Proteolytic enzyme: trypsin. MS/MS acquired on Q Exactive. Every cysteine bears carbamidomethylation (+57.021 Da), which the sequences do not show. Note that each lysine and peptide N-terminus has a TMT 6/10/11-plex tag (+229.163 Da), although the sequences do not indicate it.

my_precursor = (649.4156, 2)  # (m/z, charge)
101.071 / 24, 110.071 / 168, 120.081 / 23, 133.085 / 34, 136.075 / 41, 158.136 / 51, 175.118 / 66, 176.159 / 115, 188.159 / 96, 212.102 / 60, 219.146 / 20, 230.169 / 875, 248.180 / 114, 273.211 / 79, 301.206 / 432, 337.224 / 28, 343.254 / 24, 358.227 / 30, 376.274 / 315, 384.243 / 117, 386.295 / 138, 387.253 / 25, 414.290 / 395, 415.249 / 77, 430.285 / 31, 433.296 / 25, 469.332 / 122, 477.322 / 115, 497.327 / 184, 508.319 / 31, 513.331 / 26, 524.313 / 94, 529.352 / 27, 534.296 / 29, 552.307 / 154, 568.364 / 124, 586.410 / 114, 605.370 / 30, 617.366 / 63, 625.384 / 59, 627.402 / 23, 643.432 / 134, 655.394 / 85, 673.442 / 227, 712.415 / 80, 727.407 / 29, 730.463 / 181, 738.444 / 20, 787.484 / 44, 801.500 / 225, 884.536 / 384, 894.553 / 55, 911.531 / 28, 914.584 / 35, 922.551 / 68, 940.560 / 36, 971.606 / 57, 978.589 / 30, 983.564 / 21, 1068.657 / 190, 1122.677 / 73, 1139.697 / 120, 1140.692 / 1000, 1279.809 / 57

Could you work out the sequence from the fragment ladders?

The precursor's neutral mass is 1296.817 Da, given m/z 649.4156 and charge 2+.

We read the y series from the C-terminus, starting from water plus a proton (19.018):
y1 376.274: +357.256 = K(+229.16)
y2 477.322: +101.048 = T
y4 673.442: +196.120 = a mass that would fit P + V
y5 787.484: +114.042 = N
y6 884.536: +97.052 = P
Mass difference, last y ion to MH+: 413.29 = a mass that would fit A + L/I, after taking off the terminal +229.16

b ions read from the N-terminal end; the starting point is a proton (1.007):
b1 301.206: +300.199 = A with the terminal +229.16
b2 414.290: +113.084 = L/I
b4 625.384: +211.094 = a mass that would fit N + P
b? 922.551: +297.167 = a stretch of undetermined residues
Delta (MH+ - H2O - last b): 357.26 = K(+229.16)

Partial sequence: ALPN<196.120>TK. Mass does not tell L from I, so L stands for either.

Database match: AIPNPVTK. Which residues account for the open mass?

The gap of 196.120 is PV, calculated 196.121.
The peptide's calculated mass is 1296.817 Da.

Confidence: near certain
Annotated peaks: 230.169 tag ion | 301.206 b1+ | 414.290 b2+ | 884.536 y6+ | 376.274 y1+ | 673.442 y4+ | 386.295 a2+ | 477.322 y2+ | 273.211 a1+ | 922.551 b7+ | 625.384 b4+ | 894.553 a7+ | 787.484 y5+ | 337.224 y4++